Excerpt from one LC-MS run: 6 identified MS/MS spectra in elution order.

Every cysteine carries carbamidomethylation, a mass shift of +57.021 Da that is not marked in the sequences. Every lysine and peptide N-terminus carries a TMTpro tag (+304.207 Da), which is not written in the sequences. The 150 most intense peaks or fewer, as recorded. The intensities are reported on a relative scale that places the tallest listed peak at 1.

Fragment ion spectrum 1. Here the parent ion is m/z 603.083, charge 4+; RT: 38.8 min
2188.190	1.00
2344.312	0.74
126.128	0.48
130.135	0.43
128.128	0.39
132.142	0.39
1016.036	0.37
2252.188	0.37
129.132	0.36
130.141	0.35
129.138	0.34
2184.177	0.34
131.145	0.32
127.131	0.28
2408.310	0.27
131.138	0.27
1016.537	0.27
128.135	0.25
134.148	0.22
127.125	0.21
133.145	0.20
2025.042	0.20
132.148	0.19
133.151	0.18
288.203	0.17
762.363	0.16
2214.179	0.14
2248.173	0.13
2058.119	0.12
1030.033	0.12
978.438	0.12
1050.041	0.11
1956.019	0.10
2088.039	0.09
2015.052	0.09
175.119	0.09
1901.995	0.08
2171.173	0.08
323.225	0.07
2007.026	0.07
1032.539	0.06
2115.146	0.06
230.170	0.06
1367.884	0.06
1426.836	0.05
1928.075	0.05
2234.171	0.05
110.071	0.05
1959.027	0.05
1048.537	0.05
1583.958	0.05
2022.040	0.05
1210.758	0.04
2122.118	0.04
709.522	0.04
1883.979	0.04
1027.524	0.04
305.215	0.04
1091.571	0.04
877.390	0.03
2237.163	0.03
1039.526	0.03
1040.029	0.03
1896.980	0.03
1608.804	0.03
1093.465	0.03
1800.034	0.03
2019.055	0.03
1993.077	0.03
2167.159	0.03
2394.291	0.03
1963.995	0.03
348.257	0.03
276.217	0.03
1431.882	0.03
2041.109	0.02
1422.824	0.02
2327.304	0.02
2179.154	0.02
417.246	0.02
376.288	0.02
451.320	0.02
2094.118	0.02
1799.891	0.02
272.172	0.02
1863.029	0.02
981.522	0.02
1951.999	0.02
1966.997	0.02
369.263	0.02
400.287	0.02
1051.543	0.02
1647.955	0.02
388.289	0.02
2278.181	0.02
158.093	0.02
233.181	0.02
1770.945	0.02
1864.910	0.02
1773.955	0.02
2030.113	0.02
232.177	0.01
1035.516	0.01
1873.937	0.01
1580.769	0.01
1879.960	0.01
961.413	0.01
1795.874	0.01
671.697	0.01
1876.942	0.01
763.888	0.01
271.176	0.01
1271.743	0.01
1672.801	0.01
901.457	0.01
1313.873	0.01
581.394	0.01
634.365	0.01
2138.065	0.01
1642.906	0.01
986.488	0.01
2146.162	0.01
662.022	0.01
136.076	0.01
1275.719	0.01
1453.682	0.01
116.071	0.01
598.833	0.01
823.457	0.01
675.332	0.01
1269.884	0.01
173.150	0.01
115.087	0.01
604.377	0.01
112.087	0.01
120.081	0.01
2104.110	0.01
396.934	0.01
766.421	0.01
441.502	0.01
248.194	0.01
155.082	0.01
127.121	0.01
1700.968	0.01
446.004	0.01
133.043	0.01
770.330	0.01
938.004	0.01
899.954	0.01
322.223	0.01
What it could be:
* KM[Oxidation]KDTDSEEEIR - 90%
PTMs: oxidation on M2
Explained peaks: 126.13 reporter | 130.14 reporter | 128.13 reporter | 132.14 reporter | 129.13 reporter | 130.14 reporter | 129.14 reporter | 131.15 reporter | 127.13 reporter | 131.14 reporter | 128.14 reporter | 134.15 reporter | 127.13 reporter | 133.15 reporter | 132.15 reporter | 133.15 reporter | 288.20 y2 | 762.36 y6 | 2058.12 b10-CH4SO | 978.44 y8 | 175.12 y1 | 1367.88 b4-CH4SO | 1583.96 b6-CH4SO | 2122.12 b10 | 709.52 a1 | 305.22 cleaved tag | 877.39 y7 | 1608.80 y11-CH4SO | 1093.47 y9 | 1800.03 b8-CH4SO | 1993.08 b9 | 1431.88 b4 | 417.25 y3 | 2094.12 a10 | 369.26 b1(2+) | 1647.96 b6 | 158.09 y1-NH3 | 961.41 y8-NH3 | 271.18 y2-NH3 | 1672.80 y11 | 675.33 y5 | 112.09 imm R-NH3 | 2104.11 b10-H2O | 127.12 reporter

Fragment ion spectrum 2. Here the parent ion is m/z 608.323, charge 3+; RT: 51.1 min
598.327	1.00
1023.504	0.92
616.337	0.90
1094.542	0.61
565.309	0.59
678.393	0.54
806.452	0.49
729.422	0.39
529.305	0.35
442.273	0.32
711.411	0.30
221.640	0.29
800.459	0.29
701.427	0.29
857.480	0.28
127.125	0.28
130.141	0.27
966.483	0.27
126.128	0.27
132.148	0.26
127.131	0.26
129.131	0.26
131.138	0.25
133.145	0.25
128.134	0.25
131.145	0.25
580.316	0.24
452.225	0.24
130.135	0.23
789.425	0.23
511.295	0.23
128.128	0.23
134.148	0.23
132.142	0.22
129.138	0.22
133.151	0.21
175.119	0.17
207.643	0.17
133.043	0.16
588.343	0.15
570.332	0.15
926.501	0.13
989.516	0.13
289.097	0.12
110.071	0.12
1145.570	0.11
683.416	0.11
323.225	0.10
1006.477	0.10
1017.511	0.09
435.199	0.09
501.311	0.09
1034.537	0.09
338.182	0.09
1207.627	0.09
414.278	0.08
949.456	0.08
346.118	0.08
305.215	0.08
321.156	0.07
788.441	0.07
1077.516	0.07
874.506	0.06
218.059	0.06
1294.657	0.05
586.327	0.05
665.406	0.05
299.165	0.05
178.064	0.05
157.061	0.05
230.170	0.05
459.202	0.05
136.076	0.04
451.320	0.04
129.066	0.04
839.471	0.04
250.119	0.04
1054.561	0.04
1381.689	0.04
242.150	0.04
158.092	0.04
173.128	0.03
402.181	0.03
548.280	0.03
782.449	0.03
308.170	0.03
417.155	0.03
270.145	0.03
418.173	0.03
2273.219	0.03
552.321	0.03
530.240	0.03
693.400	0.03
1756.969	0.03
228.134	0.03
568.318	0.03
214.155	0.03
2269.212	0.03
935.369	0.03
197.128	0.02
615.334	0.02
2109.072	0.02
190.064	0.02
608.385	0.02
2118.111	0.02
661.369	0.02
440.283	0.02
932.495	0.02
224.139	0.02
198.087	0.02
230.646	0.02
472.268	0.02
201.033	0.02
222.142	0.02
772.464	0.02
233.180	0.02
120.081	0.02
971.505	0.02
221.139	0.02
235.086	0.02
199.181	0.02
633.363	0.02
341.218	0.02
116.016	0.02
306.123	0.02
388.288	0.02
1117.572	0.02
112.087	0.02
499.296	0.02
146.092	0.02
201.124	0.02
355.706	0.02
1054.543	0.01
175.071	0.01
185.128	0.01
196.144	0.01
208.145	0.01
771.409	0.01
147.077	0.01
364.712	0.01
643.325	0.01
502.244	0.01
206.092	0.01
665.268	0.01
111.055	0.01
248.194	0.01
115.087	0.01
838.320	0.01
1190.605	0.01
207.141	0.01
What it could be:
* HSSLAGCQIINYR - 99%
PTMs: only the fixed ones
Taxon: Rattus norvegicus
Explained peaks: 598.33 b3-H2O | 1023.50 y8 | 616.34 b3 | 1094.54 y9 | 565.31 y4 | 678.39 y5 | 806.45 y6 | 729.42 b4 | 529.31 b2 | 442.27 b1 | 711.41 b4-H2O | 221.64 b1(2+) | 800.46 b5 | 701.43 a4 | 857.48 b6 | 127.13 reporter | 130.14 reporter | 966.48 y7 | 126.13 reporter | 132.15 reporter | 127.13 reporter | 129.13 reporter | 131.14 reporter | 133.15 reporter | 128.13 reporter | 131.15 reporter | 452.23 y3 | 130.14 reporter | 789.43 y6-NH3 | 511.30 b2-H2O | 128.13 reporter | 134.15 reporter | 132.14 reporter | 129.14 reporter | 133.15 reporter | 175.12 y1 | 133.04 imm C(cam) | 588.34 a3 | 989.52 a7 | 289.10 int CQ | 110.07 imm H | 1145.57 b8 | 1006.48 y8-NH3 | 1017.51 b7 | 435.20 y3-NH3 | 501.31 a2 | 338.18 y2 | 1207.63 y10 | 414.28 a1 | 949.46 y7-NH3 | 346.12 int GCQ | 305.22 cleaved tag | 321.16 y2-NH3 | 1077.52 y9-NH3 | 218.06 int GC | 1294.66 y11 | 157.06 int SS-H2O | 459.20 int GCQI | 136.08 imm Y | 129.07 int AG | 839.47 b6-H2O | 1381.69 y12 | 242.15 int QI | 158.09 y1-NH3 | 173.13 int SL-CO | 402.18 int CQI | 548.28 y4-NH3 | 782.45 b5-H2O | 417.16 int AGCQ | 228.13 int IN | 214.16 int QI-CO | 190.06 int GC-CO | 661.37 y5-NH3 | 222.14 b1(2+) iso1 | 772.46 a5 | 341.22 int IIN | 1117.57 a8 | 112.09 imm R-NH3 | 201.12 int SL | 175.07 int SS | 185.13 int LA | 147.08 int SS-CO | 1190.61 y10-NH3

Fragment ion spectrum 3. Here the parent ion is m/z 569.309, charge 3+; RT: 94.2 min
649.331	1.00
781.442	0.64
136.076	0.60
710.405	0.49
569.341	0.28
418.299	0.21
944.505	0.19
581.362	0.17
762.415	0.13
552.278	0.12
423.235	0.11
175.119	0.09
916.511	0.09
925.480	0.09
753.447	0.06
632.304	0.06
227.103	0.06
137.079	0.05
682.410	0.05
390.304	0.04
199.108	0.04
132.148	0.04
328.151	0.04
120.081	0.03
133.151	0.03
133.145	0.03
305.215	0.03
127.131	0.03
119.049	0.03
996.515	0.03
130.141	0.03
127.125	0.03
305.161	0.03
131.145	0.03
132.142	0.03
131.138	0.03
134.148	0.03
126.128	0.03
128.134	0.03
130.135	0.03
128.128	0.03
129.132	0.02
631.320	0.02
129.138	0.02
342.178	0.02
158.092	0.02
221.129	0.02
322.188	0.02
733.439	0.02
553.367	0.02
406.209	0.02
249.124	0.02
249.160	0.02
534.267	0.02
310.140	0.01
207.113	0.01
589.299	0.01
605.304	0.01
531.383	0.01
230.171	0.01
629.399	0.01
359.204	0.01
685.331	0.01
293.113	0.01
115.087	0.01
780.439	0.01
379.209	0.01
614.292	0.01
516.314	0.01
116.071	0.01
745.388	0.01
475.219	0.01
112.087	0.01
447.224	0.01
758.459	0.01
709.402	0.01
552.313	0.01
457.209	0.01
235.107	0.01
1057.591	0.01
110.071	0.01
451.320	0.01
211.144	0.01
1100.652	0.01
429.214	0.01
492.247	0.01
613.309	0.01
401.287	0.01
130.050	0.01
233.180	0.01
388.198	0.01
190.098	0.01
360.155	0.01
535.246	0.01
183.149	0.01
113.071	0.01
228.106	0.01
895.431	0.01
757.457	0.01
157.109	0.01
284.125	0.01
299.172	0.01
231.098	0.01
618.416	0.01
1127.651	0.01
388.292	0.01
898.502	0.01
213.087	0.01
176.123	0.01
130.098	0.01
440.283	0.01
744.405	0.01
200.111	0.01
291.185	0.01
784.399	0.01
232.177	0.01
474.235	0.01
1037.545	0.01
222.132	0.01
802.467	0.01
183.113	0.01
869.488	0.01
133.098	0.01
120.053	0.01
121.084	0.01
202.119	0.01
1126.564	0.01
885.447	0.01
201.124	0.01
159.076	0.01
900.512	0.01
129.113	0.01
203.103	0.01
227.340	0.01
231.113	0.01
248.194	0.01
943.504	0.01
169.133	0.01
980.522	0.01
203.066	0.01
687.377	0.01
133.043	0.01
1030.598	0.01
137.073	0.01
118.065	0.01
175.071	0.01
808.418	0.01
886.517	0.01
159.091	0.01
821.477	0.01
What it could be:
* LYEAYLPETFR - 99%
PTMs: only the fixed ones
Taxon: Rattus norvegicus
Explained peaks: 649.33 y5 | 781.44 b4 | 136.08 imm Y | 710.41 b3 | 418.30 b1 | 944.51 b5 | 581.36 b2 | 762.42 y6 | 552.28 y4 | 423.24 y3 | 175.12 y1 | 916.51 a5 | 925.48 y7 | 753.45 a4 | 632.30 y5-NH3 | 227.10 int PE | 137.08 imm Y iso1 | 682.41 a3 | 390.30 a1 | 199.11 int PE-CO | 132.15 reporter | 328.15 int PET | 120.08 imm F | 133.15 reporter | 133.15 reporter | 305.22 cleaved tag | 127.13 reporter | 996.52 y8 | 130.14 reporter | 127.13 reporter | 305.16 y2-NH3 | 131.15 reporter | 132.14 reporter | 131.14 reporter | 134.15 reporter | 126.13 reporter | 128.13 reporter | 130.14 reporter | 128.13 reporter | 129.13 reporter | 631.32 y5-H2O | 129.14 reporter | 158.09 y1-NH3 | 221.13 int TF-CO | 322.19 y2 | 553.37 a2 | 406.21 y3-NH3 | 249.12 int TF | 534.27 y4-H2O | 310.14 int PET-H2O | 207.11 int AY-CO | 293.11 int YE | 745.39 y6-NH3 | 475.22 int PETF | 112.09 imm R-NH3 | 235.11 int AY | 1057.59 b6 | 211.14 int LP | 535.25 y4-NH3 | 183.15 int LP-CO | 228.11 int PE iso1 | 157.11 y1-H2O | 231.10 int ET | 213.09 int ET-H2O | 176.12 y1 iso1 | 744.41 y6-H2O | 200.11 int PE-CO iso1 | 222.13 int TF-CO iso1 | 121.08 imm F iso1 | 129.11 imm R | 203.10 int ET-CO | 231.11 int TF-H2O

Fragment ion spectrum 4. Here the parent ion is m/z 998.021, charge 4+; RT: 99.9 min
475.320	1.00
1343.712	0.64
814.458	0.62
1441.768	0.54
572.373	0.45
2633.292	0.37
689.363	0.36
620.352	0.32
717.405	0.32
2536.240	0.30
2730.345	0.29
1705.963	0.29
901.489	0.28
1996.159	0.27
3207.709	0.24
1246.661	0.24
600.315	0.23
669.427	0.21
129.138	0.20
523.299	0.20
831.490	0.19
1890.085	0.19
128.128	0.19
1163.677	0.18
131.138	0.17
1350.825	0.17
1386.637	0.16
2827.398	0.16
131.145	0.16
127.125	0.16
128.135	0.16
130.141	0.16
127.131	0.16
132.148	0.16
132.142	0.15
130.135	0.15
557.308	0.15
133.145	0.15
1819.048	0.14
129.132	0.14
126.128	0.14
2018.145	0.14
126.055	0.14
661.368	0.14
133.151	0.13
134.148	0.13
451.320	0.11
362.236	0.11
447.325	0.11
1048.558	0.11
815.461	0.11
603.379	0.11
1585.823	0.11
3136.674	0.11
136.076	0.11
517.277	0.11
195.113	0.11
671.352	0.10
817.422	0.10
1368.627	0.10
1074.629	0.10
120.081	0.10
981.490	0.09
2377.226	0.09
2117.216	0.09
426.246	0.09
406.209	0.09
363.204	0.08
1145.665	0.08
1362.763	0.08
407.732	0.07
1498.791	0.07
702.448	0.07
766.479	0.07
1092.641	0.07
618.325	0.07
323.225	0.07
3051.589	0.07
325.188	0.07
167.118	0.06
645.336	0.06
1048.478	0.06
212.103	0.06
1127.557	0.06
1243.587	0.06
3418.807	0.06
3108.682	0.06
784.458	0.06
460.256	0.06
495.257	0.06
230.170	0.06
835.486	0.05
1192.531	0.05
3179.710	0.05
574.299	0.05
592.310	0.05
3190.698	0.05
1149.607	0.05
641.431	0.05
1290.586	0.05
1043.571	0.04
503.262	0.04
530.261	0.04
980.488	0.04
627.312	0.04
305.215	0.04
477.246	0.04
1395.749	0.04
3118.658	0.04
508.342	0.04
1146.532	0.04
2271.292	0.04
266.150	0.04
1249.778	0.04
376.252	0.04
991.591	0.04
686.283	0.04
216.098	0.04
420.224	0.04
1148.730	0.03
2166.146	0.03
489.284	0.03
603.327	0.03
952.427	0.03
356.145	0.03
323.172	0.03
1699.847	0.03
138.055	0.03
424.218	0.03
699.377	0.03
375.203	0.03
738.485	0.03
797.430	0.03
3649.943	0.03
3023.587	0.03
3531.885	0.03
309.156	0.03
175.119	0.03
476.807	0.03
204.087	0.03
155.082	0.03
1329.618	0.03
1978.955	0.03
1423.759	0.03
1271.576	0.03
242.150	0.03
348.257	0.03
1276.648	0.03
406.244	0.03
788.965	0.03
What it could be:
* GIPPPPQTAPPPPPAPYYFDSGPPPTFSPPPPPPGR - 99%
PTMs: only the fixed ones
Explained peaks: 475.32 b2 | 1343.71 y13 | 814.46 y8 | 572.37 b3 | 620.35 y6 | 717.41 y7 | 901.49 y9 | 1246.66 y12 | 669.43 b4 | 129.14 reporter | 523.30 y5 | 128.13 reporter | 1163.68 b9 | 131.14 reporter | 131.15 reporter | 127.13 reporter | 128.14 reporter | 130.14 reporter | 127.13 reporter | 132.15 reporter | 132.14 reporter | 130.14 reporter | 557.31 int PPPPPA | 133.15 reporter | 129.13 reporter | 126.13 reporter | 133.15 reporter | 134.15 reporter | 362.24 b1 | 447.33 a2 | 1048.56 y10 | 815.46 y8 iso1 | 136.08 imm Y | 517.28 int PPPPQ | 195.11 int PP | 1074.63 b8-H2O | 120.08 imm F | 426.25 y4 | 363.20 int APPP | 1145.67 b9-H2O | 407.73 y8(2+) | 766.48 b5 | 1092.64 b8 | 618.33 int PPPPQT | 167.12 int PP-CO | 460.26 int PPPPA | 495.26 int PPQTA | 592.31 int PPPQTA | 1149.61 y11 | 641.43 a4 | 530.26 int PPTFS | 627.31 int PPPTFS | 305.22 cleaved tag | 266.15 int APP | 991.59 b7 | 686.28 int PYYFD | 420.22 int PPPQ | 603.33 y6-NH3 | 323.17 int PPQ | 1699.85 y17 | 424.22 int PPQT | 738.49 a5 | 797.43 y8-NH3 | 175.12 y1 | 155.08 int GP

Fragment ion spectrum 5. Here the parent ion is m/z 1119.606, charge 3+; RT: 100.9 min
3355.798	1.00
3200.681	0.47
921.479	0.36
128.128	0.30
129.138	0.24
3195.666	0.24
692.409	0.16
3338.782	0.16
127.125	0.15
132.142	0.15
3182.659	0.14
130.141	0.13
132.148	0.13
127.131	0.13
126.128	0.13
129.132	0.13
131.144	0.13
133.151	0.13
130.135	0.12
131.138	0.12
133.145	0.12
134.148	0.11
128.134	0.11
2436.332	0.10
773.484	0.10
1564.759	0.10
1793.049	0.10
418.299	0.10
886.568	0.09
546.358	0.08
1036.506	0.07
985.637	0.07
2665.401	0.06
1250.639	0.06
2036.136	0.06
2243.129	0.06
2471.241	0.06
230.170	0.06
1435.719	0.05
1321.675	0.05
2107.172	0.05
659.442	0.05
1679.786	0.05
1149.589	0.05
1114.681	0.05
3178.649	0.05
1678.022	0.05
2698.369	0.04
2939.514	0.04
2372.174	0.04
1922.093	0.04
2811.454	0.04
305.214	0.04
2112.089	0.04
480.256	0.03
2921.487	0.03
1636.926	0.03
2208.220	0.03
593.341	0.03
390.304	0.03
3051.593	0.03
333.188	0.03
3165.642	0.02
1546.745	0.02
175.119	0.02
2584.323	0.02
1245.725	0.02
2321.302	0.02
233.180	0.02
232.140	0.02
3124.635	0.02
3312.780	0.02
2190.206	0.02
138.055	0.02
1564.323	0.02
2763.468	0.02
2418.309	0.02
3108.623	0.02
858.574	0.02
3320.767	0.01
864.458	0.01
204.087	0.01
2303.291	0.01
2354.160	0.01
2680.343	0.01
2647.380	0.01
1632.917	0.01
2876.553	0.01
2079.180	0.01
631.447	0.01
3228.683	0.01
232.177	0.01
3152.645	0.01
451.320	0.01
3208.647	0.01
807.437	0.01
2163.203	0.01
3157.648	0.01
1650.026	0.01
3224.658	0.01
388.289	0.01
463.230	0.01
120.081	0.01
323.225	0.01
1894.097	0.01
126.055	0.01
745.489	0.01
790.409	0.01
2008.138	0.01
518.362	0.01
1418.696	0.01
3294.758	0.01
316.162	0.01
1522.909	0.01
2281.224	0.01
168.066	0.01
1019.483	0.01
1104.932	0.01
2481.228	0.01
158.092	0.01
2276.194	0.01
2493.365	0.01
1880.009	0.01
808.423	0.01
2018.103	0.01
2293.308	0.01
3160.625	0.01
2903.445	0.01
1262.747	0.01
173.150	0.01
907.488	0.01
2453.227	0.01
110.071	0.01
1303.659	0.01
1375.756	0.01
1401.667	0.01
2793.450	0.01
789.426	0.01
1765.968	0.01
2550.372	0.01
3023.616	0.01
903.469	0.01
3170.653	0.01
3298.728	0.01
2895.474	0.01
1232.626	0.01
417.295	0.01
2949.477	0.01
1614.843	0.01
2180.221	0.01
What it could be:
* LQLNIVEMKDENATLDGGDVLFTGR - 99%
PTMs: only the fixed ones
Taxon: Rattus norvegicus
Explained peaks: 921.48 y9 | 128.13 reporter | 129.14 reporter | 692.41 y6 | 127.13 reporter | 132.14 reporter | 130.14 reporter | 132.15 reporter | 127.13 reporter | 126.13 reporter | 129.13 reporter | 131.14 reporter | 133.15 reporter | 130.14 reporter | 131.14 reporter | 133.15 reporter | 134.15 reporter | 128.13 reporter | 2436.33 b16 | 773.48 b4 | 1564.76 y15 | 1793.05 b10 | 418.30 b1 | 886.57 b5 | 546.36 b2 | 1036.51 y10 | 985.64 b6 | 2665.40 b19 | 1250.64 y12 | 2036.14 b12 | 2243.13 y18 | 2471.24 y20 | 1435.72 y14 | 1321.68 y13 | 2107.17 b13 | 659.44 b3 | 1679.79 y16 | 1149.59 y11 | 1114.68 b7 | 1678.02 b9 | 2698.37 y22 | 2939.51 y24 | 2372.17 y19 | 1922.09 b11 | 2811.45 y23 | 305.21 cleaved tag | 2112.09 y17 | 480.26 y4 | 2921.49 y24-H2O | 2208.22 b14 | 593.34 y5 | 390.30 a1 | 333.19 y3 | 3165.64 b24-NH3 | 1546.75 y15-H2O | 175.12 y1 | 2584.32 y21 | 1245.73 b8 | 2321.30 b15 | 232.14 y2 | 2190.21 b14-H2O | 2418.31 b16-H2O | 3108.62 b23-NH3 | 858.57 a5 | 864.46 y8 | 2303.29 b15-H2O | 2354.16 y19-H2O | 2680.34 y22-H2O | 2647.38 b19-H2O | 2079.18 a13 | 631.45 a3 | 807.44 y7 | 1650.03 a9 | 463.23 y4-NH3 | 120.08 imm F | 1894.10 a11 | 745.49 a4 | 790.41 y7-NH3 | 2008.14 a12 | 518.36 a2 | 1418.70 y14-NH3 | 316.16 y3-NH3 | 1019.48 y10-NH3 | 158.09 y1-NH3 | 2493.37 b17 | 808.42 int EMKD | 2293.31 a15 | 2453.23 y20-H2O | 1303.66 y13-H2O | 2793.45 y23-H2O | 789.43 y7-H2O | 2550.37 b18 | 903.47 y9-H2O | 1232.63 y12-H2O | 2180.22 a14

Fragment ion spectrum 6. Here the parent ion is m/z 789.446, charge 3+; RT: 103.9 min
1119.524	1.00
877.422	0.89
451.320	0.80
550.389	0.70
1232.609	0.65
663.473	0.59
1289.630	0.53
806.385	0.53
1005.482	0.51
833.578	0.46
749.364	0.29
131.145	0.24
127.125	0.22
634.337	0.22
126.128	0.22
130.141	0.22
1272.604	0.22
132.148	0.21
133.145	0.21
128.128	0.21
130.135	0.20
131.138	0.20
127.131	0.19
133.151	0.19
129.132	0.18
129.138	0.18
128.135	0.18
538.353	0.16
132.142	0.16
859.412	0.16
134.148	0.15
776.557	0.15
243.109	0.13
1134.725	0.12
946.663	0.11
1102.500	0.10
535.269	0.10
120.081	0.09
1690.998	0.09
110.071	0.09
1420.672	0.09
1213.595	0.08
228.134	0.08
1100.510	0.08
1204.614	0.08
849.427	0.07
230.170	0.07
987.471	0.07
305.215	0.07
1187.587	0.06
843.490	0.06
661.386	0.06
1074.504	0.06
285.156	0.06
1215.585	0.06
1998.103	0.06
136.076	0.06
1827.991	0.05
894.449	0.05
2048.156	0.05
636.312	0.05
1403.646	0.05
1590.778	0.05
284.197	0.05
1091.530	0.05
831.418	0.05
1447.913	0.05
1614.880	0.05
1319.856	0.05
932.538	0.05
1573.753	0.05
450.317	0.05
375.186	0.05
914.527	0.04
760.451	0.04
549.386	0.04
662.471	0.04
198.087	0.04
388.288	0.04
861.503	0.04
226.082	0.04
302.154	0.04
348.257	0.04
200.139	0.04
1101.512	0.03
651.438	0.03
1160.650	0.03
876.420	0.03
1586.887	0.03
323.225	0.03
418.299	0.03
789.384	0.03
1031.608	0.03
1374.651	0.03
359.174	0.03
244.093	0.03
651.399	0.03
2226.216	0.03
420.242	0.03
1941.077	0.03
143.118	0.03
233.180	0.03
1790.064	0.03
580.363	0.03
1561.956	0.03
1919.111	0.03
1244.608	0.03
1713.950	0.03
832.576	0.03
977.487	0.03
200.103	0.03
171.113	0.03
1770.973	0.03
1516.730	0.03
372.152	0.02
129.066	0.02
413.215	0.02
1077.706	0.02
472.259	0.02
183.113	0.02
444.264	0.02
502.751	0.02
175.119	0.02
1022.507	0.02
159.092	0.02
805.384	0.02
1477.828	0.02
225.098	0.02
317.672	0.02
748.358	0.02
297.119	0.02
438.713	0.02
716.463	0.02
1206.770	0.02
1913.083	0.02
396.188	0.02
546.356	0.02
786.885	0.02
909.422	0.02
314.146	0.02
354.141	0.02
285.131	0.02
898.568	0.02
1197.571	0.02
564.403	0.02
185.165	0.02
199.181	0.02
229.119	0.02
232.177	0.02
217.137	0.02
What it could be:
* DDVDGAQNIGMLGILVK - 99%
PTMs: only the fixed ones
Taxon: Rattus norvegicus
Explained peaks: 1119.52 b8 | 877.42 b6 | 451.32 y1 | 550.39 y2 | 1232.61 b9 | 663.47 y3 | 1289.63 b10 | 806.39 b5 | 1005.48 b7 | 833.58 y5 | 749.36 b4 | 131.15 reporter | 127.13 reporter | 634.34 b3 | 126.13 reporter | 130.14 reporter | 1272.60 b10-NH3 | 132.15 reporter | 133.15 reporter | 128.13 reporter | 130.14 reporter | 131.14 reporter | 127.13 reporter | 133.15 reporter | 129.13 reporter | 129.14 reporter | 128.14 reporter | 132.14 reporter | 859.41 b6-H2O | 134.15 reporter | 776.56 y4 | 243.11 int QN | 1134.73 y8 | 946.66 y6 | 1102.50 b8-NH3 | 535.27 b2 | 1420.67 b11 | 228.13 int NI | 1204.61 a9 | 849.43 a6 | 987.47 b7-H2O | 305.22 cleaved tag | 285.16 int NIG | 1215.59 b9-NH3 | 1403.65 b11-NH3 | 1590.78 b13 | 284.20 int LGI | 1091.53 a8 | 1573.75 b13-NH3 | 302.15 int IGM | 200.14 int NI-CO | 359.17 int GMLG | 244.09 int DGA | 420.24 b1 | 143.12 int IG-CO | 977.49 a7 | 200.10 int AQ | 171.11 int IG | 1516.73 b12-NH3 | 372.15 int DGAQ | 129.07 int GA | 413.22 int QNIG | 1077.71 y7 | 314.15 int AQN
Probably co-isolated: LGADVTAVEFLGHVGGIGIDM[Oxidation]EISK, 4+, precursor 788.93. Ions: 538.35 y2 | 546.36 b3 | 651.44 y3 | 661.39 b4 | 760.45 b5 | 861.50 b6 | 932.54 b7 | 1031.61 b8 | 1160.65 b9 | 1477.83 b12 | 1614.88 b13 | 1713.95 b14 | 1770.97 b15 | 1827.99 b16 | 1941.08 b17 | 1998.10 b18 | 2226.22 b20

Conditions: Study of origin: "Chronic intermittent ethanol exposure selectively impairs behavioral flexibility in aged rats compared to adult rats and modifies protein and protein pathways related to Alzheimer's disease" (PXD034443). Sample species: Rattus norvegicus. The sample was digested using trypsin. Mass spectrometer: Q Exactive HF.